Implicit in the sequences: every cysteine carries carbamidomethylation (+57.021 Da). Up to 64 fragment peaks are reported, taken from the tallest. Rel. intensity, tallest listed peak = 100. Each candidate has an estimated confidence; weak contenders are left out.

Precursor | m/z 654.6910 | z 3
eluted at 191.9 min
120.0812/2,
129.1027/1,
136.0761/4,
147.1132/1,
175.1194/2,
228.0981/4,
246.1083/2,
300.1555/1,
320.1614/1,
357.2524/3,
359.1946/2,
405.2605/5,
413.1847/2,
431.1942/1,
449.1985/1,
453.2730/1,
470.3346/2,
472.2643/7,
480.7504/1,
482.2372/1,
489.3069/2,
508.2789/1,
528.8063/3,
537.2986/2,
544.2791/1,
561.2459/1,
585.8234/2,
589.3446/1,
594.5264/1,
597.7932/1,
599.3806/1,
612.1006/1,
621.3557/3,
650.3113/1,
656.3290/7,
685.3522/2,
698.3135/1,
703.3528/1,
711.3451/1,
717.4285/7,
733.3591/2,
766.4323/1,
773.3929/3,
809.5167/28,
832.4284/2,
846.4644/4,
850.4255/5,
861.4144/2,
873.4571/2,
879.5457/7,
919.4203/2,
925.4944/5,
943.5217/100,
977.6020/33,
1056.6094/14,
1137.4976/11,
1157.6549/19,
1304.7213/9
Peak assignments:
- 120.0812: imm(F)
- 175.1194: y1
- 228.0981: b3-H2O
- 246.1083: b3
- 300.1555: int VEA
- 320.1614: int AFT
- 359.1946: b4
- 472.2643: y8(2+)
- 528.8063: y9(2+)
- 717.4285: y6
- 846.4644: y7
- 943.5217: y8
- 1056.6094: y9
- 1157.6549: y10
- 1304.7213: y11
Proposed peptide: SSALVEAFTLPESEVVKR
Estimated confidence: 99%
Modified residues: none
Chemical formula: C87H144N22O29
Monoisotopic mass: 1961.0470 Da
Intensity explained: 52%
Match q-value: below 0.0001
Protein match: WD domain, G-beta repeat-containing protein (BN1205_095510, A0A125YVF2)
Order not fixed by the main ion series: S1-A3, V5-A7, S13-K17

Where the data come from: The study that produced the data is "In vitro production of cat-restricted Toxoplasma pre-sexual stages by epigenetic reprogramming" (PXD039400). Species listed for the study: Homo sapiens and Toxoplasma gondii RH. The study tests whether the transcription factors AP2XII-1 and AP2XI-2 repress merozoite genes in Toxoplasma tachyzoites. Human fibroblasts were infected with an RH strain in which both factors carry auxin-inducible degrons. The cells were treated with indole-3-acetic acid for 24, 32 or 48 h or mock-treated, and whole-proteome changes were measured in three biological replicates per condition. Sample details: strain: RH AP2XII-1 mAID / AP2XI-2 mAID; material: infected human foreskin fibroblast cells; genotype: AP2XII-1 and AP2XI-2 conditional double knockdown (auxin-inducible degron); treatment: indole-3-acetic acid (AP2 depletion); time: 48 h; medium: DMEM with 10% fetal bovine serum. Protein cleavage by trypsin. Spectrometer: Q Exactive HF.